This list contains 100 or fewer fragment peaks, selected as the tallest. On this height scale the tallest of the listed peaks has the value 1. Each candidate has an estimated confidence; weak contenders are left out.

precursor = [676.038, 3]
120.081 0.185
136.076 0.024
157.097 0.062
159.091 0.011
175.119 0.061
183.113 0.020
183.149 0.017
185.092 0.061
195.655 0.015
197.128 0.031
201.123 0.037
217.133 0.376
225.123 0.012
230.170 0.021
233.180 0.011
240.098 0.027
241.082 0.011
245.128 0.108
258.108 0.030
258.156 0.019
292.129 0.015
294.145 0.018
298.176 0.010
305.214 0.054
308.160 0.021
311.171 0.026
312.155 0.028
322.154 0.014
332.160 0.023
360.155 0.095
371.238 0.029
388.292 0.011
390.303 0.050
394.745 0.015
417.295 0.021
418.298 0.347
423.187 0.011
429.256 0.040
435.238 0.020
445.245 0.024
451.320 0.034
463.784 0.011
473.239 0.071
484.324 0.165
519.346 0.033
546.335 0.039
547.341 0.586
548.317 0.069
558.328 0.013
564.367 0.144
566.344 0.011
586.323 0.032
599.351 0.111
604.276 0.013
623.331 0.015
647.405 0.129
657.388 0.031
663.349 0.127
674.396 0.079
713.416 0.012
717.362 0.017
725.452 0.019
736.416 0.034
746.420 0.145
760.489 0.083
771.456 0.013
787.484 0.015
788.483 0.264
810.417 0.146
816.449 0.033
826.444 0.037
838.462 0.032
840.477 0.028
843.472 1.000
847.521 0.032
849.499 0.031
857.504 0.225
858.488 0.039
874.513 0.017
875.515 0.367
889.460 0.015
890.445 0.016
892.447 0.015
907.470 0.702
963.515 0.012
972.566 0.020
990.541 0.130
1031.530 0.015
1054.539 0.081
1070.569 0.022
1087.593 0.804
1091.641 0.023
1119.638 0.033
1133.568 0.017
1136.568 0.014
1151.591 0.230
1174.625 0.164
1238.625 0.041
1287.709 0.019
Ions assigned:
175.119,y1 +R
322.154,y2 +M(ox)
435.238,y3 +I
548.317,y4 +L
663.349,y5 +D
810.417,y6 +F
907.470,y7 +P
1054.539,y8 +F
1151.591,y9 +P
1238.625,y10 +S
418.298,b1 +(tmtpro)-L
547.341,b2 +E
788.483,b4 +QI
875.515,b5 +S
972.566,b6 +P
1119.638,b7 +F
258.156,y2-CH4SO
371.238,y3-CH4SO
484.324,y4-CH4SO
599.351,y5-CH4SO
746.420,y6-CH4SO
843.472,y7-CH4SO
889.460,y7-H2O
890.445,y7-NH3
990.541,y8-CH4SO
1087.593,y9-CH4SO
1174.625,y10-CH4SO
1287.709,y11-CH4SO
657.388,b3-H2O
771.456,b4-NH3
857.504,b5-H2O
858.488,b5-NH3
390.303,a1
519.346,a2
647.405,a3
760.489,a4
847.521,a5
1091.641,a7
157.097,internal SP-CO
183.113,internal IS-H2O
185.092,internal SP
201.123,internal IS
217.133,internal PF-CO
240.098,internal EQ-H2O
245.128,internal PF
258.108,internal EQ
298.176,internal ISP
332.160,internal SPF
360.155,internal PFD
445.245,internal ISPF
473.239,internal PFDL
586.323,internal PFDLI
604.276,internal PFPFD
717.362,internal PFPFDL
120.081,immonium F
305.214,cleaved tag
Proposed peptides: {"(tmtpro)-LEQISPFPFDLIM(ox)R": "very high"}
Molecular formula: C88[13C]7H149N19[15N]2O25S
Monoisotopic mass: 2025.0930 Da
Explained intensity: 88%
Bond coverage: 12 of 13
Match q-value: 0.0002
Species: Rattus norvegicus
Precursor neutral mass: 2025.092 Da

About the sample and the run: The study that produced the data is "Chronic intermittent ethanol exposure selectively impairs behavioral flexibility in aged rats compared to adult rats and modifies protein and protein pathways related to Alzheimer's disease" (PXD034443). The sample was obtained from Rattus norvegicus. Conditions of this sample: material: hippocampus; time: young adult (8 weeks old at start); tmt mix: ethanol gavage and water gavage rats; fraction: 13. The proteins were cleaved with trypsin. Which instrument? Q Exactive HF.